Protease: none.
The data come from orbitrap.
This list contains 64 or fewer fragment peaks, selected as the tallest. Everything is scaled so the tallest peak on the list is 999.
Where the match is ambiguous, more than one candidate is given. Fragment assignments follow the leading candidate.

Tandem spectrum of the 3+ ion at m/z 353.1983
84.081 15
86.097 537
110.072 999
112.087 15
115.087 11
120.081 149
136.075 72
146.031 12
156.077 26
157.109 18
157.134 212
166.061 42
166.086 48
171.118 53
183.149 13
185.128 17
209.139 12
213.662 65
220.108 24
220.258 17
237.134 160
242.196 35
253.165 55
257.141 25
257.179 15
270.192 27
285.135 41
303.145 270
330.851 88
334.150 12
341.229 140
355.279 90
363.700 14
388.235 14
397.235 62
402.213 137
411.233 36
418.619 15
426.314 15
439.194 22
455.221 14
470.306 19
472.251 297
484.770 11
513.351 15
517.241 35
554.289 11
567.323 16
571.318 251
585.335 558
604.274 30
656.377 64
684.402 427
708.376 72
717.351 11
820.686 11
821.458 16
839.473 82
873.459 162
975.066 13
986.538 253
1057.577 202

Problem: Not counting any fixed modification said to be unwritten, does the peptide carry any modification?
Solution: No, there is none to report.

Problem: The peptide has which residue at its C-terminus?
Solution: F, that is, phenylalanine.

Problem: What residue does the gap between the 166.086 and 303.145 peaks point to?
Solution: The gap amounts to 137.059; the matching residue is histidine (H) at residue mass 137.059.

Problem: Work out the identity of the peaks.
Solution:
y1	166.086
y2	303.145
y3	402.213
y4	517.241
y5	604.274
y6	717.351
y7	873.459
y8	986.538
b2	185.128
b3	341.229
b3++	171.118
b6	656.377
y2-H2O	285.135
y8-H2O++	484.770
a2	157.134
precursor	1057.577
internal VH-CO	209.139
internal VH	237.134
internal LR-CO	242.196
internal LR	270.192
internal SDVH	439.194
internal LRIS	470.306
internal RISD	472.251
immonium L/I	86.097
immonium H	110.072
immonium R-NH3	112.087
immonium F	120.081

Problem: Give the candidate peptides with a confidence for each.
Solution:
#1 ALRISDVHF (99%)

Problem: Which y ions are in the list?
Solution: y1, y2, y3, y4, y5, y6, y7 and y8.

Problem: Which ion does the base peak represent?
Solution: What appears at m/z 110.072 is immonium H, namely the immonium ion of histidine.

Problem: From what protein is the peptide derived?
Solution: Chromobox protein homolog 6 (CBX6, O95503), residues 89 to 97.

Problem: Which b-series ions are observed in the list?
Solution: b2, b3 and b6.